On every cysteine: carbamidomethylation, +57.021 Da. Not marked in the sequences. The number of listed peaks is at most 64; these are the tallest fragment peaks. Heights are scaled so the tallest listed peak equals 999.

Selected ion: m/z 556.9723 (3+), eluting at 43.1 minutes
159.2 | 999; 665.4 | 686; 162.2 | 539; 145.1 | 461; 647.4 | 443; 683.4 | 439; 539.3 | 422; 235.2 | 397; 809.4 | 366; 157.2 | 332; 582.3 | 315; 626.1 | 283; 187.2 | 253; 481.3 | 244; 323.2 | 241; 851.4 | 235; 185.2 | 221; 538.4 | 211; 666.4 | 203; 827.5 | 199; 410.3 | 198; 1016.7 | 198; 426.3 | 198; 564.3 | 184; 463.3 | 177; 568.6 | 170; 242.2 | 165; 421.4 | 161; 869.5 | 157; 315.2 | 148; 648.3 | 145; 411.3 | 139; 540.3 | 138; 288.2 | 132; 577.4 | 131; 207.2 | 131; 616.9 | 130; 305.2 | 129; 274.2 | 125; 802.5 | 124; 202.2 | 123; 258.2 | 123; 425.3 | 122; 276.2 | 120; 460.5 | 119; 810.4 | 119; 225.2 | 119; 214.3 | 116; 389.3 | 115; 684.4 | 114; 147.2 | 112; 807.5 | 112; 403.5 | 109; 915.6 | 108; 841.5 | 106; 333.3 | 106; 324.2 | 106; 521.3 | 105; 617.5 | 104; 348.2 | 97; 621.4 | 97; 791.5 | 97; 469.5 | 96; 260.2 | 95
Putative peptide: IAYAPHTIAEAAAIEK 99%
Modified residues: none
Molecular formula: C76H121N19O23
Theoretical neutral mass: 1667.8883 Da
Explained intensity: 14%
Bond coverage: 10 of 15
Protein: 3-beta hydroxysteroid dehydrogenase/isomerase domain-containing protein (Tb10.05.0070, Q388N6)
Residues: 381-396
Order not fixed by the main ion series: I1-A2, A9-A13
Fragment matches: 147.2 [y_1]; 276.2 [y_2]; 389.3 [y_3]; 802.5 [y_8]; 915.6 [y_9]; 1016.7 [y_10]; 577.4 [y_11^2]; 626.1 [y_12^2]; 185.2 [b_2]; 348.2 [b_3]; 157.2 [a_2]

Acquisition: organism=Trypanosoma brucei. The digestion used trypsin. Acquired on Orbitrap Fusion Lumos with HCD. Expect fragment mass errors of up to 0.5 m/z.